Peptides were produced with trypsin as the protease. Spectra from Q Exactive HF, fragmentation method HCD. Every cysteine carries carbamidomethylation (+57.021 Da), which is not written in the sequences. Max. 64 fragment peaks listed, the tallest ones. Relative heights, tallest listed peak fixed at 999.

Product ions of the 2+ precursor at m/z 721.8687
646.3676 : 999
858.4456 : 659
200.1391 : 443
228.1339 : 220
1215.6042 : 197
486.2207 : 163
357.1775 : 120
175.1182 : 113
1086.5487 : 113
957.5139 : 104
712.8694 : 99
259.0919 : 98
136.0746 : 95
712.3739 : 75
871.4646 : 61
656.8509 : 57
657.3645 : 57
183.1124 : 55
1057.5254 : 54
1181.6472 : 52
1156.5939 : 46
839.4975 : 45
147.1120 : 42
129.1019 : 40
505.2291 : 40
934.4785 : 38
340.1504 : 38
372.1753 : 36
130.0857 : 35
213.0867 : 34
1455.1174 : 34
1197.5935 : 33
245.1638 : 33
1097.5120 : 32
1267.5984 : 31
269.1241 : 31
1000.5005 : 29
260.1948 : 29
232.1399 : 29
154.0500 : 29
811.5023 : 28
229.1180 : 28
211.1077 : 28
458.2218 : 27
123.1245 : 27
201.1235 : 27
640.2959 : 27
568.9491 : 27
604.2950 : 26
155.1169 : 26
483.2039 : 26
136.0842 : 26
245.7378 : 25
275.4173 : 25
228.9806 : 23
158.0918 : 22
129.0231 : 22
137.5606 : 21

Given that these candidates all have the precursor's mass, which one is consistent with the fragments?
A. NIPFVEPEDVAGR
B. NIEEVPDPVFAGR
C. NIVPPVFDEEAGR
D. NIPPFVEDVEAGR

NIEEVPDPVFAGR (B).

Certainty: high
Assignments: [(175.1182, "y1"), (232.1399, "y2"), (646.3676, "y6"), (858.4456, "y8"), (957.5139, "y9"), (1086.5487, "y10"), (1215.6042, "y11"), (228.1339, "b2"), (357.1775, "b3"), (486.2207, "b4"), (158.0918, "y1-NH3"), (1197.5935, "y11-H2O"), (211.1077, "b2-NH3"), (340.1504, "b3-NH3"), (200.1391, "a2"), (458.2218, "a4"), (712.8694, "parent-H2O++"), (201.1235, "int EV-CO"), (213.0867, "int PD"), (229.1180, "int EV"), (259.0919, "int EE"), (372.1753, "int IEE")]